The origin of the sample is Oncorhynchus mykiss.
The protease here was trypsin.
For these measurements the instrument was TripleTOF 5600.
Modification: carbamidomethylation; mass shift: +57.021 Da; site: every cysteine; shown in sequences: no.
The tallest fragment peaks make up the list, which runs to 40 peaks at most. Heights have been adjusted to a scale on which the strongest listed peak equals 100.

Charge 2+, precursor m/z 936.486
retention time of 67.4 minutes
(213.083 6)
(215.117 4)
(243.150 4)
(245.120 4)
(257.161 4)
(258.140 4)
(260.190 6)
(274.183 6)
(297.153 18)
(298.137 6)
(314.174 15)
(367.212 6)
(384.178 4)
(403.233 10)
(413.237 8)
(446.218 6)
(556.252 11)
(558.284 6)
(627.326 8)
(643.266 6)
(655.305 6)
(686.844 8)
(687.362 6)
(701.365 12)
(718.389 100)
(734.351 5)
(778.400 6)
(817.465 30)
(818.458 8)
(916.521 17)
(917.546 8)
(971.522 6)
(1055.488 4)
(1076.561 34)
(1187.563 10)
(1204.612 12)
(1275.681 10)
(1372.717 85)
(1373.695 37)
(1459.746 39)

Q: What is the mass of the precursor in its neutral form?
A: It is 1870.957 Da, since (m/z − 1.00728) × 2 gives that value.

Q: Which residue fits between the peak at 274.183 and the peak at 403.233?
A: The observed gap, 129.050, agrees with the residue mass of glutamate (E), 129.043.

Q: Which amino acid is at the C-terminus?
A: Arginine (R)

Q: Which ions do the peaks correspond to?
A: 274.183 [y2 +VR]; 403.233 [y3 +E]; 718.389 [y6 +PFA]; 817.465 [y7 +V]; 916.521 [y8 +V]; 1076.561 [y9 +C]; 1204.612 [y10 +Q]; 1372.717 [y12 +PA]; 686.844 [y12(2+)]; 1459.746 [y13 +S]; 314.174 [b3 +ALE]; 413.237 [b4 +V]; 257.161 [y2-17]; 701.365 [y6-17]; 778.400 [b8-18]

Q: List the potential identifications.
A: ALEVSPAQCVVPFAEVR [0.99]

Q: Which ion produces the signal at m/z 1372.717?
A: m/z 1372.717 is assigned as y12, that is, the last 12 residues (PAQCVVPFAEVR), charge 1+.

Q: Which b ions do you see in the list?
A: b3 and b4.

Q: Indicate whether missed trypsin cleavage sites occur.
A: None were missed.

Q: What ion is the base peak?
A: The peak at m/z 718.389 is assigned to y6, which represents the last 6 residues (PFAEVR), charge 1+.